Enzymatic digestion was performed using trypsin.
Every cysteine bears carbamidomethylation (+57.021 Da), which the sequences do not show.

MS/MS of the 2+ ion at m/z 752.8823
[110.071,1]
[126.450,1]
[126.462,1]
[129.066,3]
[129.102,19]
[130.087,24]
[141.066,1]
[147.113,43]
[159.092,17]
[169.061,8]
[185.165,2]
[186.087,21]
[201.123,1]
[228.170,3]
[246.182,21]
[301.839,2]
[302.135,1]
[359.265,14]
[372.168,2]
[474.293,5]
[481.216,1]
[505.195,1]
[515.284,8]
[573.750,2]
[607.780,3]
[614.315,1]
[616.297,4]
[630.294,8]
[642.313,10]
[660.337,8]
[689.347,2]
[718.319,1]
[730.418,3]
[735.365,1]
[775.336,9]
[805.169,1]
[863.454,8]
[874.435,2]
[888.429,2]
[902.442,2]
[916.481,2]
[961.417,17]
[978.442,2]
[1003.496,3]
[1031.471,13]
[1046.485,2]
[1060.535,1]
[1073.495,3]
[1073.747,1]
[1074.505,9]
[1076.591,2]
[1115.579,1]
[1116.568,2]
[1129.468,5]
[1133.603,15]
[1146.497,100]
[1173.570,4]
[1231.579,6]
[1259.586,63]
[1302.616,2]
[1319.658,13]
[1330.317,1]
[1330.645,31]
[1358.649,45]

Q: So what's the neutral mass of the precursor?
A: 1503.750 Da, where the mass equals 2 times (m/z − 1.00728).

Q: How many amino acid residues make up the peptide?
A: Its length is 13 residues.

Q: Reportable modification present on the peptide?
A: No reportable modification.

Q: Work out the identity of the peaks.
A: 147.11 (y1 +K), 246.18 (y2 +V), 359.27 (y3 +L), 474.29 (y4 +D), 863.45 (y7 +PYE), 1076.59 (y9 +GR), 1133.60 (y10 +G), 1319.66 (y11 +W), 660.34 (y11^2+), 186.09 (b2 +GQ), 372.17 (b3 +W), 642.31 (b6 +GGR), 902.44 (b8 +PY), 1031.47 (b9 +E), 1146.50 (b10 +D), 573.75 (b10^2+), 1259.59 (b11 +L), 630.29 (b11^2+), 1358.65 (b12 +V), 129.10 (y1-H2O), 130.09 (y1-NH3), 228.17 (y2-H2O), 1115.58 (y10-H2O), 1116.57 (y10-NH3), 169.06 (b2-NH3), 1129.47 (b10-NH3), 614.32 (a6), 874.44 (a8), 1231.58 (a11), 505.20 (int. PYED), 159.09 (imm W)

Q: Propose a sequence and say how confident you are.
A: GQWGGRPYEDLVK
Match probability: 0.99